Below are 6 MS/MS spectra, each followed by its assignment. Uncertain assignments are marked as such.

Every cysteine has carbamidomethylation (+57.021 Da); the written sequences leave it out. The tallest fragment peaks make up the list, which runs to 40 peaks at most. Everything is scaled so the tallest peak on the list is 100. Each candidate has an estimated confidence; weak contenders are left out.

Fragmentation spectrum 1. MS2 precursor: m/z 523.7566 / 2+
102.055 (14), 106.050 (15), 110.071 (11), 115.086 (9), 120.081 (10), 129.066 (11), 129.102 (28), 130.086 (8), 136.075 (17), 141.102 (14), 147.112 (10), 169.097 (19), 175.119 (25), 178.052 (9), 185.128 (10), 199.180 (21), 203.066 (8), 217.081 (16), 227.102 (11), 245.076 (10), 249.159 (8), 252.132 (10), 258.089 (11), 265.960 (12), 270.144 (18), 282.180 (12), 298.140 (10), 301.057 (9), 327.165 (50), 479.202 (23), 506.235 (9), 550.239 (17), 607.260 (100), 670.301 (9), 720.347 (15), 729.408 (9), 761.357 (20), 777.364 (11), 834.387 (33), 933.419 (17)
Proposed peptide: LS(-h2o)GSLGAGSCR (45%) or LSGS(-h2o)LGAGSCR (45%)
The peaks do not settle the modification site.
Protein's organism: Mus musculus
Annotated peaks (best match):
y1+: 175.119
y4+: 479.202
y5+: 550.239
y6+: 607.260
y7+: 720.347
y10+: 933.419
b4+: 327.165

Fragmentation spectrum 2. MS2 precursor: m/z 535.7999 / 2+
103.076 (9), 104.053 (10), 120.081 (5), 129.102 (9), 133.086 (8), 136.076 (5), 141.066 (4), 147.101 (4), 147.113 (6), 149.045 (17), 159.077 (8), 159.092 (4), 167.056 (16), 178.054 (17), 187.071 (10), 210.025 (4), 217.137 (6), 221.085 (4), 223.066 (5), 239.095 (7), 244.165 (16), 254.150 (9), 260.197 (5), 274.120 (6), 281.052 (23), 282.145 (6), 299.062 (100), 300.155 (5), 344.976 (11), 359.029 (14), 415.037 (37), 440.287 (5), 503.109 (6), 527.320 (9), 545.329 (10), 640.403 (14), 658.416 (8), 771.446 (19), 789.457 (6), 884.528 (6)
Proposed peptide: none found

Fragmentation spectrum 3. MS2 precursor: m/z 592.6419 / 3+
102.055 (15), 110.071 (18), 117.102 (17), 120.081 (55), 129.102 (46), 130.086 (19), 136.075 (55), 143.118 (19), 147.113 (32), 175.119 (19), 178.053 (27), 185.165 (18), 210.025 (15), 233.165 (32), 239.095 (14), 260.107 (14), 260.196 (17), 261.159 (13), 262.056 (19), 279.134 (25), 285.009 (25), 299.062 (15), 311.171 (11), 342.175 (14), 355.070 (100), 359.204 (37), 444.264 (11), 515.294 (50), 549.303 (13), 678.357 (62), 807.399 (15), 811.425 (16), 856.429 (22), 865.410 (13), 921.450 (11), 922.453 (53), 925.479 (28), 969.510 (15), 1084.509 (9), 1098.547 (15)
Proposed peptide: GLIYHGTNLEYGVPSR (40%)
Annotated peaks:
y1+: 175.119
y3+: 359.204
y5+: 515.294
y6+: 678.357
y7+: 807.399
b8+: 856.429
b9+: 969.510
b10+: 1098.547
y3-NH3+: 342.175
a2+: 143.118
imm. E: 102.055
imm. H: 110.071
imm. Y: 136.075

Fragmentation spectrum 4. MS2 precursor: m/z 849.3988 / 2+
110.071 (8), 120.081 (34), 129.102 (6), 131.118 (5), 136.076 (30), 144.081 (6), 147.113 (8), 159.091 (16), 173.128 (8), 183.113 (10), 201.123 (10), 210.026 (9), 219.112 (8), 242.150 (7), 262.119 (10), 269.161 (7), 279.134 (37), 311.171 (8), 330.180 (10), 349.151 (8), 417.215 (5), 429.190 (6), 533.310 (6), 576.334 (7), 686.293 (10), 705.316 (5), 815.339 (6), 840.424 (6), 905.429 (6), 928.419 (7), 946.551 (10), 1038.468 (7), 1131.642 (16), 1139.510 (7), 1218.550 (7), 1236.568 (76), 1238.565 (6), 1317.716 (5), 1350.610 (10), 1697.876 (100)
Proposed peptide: LSFNPT(-h2o)QLEEQCHI (80%)
Annotated peaks:
y2+: 269.161
y3+: 429.190
y5+: 686.293
y6+: 815.339
y7+: 928.419
y9+: 1139.510
y10+: 1236.568
y11+: 1350.610
b2+: 201.123
y8-H2O+: 1038.468
y10-H2O+: 1218.550
b2-H2O+: 183.113
b3-H2O+: 330.180
a2+: 173.128
int QL: 242.150
int FN: 262.119
int SFN: 349.151
imm. H: 110.071
imm. F: 120.081

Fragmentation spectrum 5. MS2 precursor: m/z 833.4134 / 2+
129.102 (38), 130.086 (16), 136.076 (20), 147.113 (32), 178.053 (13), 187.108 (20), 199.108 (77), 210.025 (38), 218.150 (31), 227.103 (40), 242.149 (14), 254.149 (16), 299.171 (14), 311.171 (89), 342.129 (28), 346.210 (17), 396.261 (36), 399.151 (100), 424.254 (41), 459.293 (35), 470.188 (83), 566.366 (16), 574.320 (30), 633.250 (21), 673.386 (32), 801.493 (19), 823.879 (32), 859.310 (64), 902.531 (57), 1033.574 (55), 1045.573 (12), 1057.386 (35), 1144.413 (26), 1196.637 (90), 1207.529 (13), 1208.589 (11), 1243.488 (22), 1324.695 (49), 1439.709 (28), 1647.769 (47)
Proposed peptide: DVDGAFMN(deam)KVELQAK (50%)
Annotated peaks:
y1+: 147.113
y2+: 218.150
y3+: 346.210
y4+: 459.293
b11+: 1207.529
y1-H2O+: 129.102
y1-NH3+: 130.086
a2+: 187.108

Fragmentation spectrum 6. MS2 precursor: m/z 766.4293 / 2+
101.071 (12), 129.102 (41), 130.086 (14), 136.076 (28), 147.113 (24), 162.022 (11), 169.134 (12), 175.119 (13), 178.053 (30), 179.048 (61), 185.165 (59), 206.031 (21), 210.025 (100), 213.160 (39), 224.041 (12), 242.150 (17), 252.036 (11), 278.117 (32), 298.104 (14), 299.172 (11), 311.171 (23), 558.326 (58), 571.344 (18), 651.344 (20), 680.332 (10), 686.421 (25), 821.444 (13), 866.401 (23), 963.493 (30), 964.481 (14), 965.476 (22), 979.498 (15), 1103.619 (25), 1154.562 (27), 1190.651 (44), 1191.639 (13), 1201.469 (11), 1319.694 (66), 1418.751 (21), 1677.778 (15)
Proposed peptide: LVESGGGFVKPGGSLK (40%)
Annotated peaks:
y1+: 147.113
y6+: 558.326
y7+: 686.421
y12+: 1103.619
y13+: 1190.651
y14+: 1319.694
y15+: 1418.751
b2+: 213.160
y1-H2O+: 129.102
y1-NH3+: 130.086
y14-H2O++: 651.344
a2+: 185.165

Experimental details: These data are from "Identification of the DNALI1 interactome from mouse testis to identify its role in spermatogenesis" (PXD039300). Sample origin: Mus musculus. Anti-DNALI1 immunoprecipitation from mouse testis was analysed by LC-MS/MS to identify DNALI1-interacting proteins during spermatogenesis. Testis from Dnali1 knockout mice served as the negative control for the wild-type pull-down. Protein cleavage by trypsin. Fragments with a clear isotope pattern were recalculated as singly charged ions.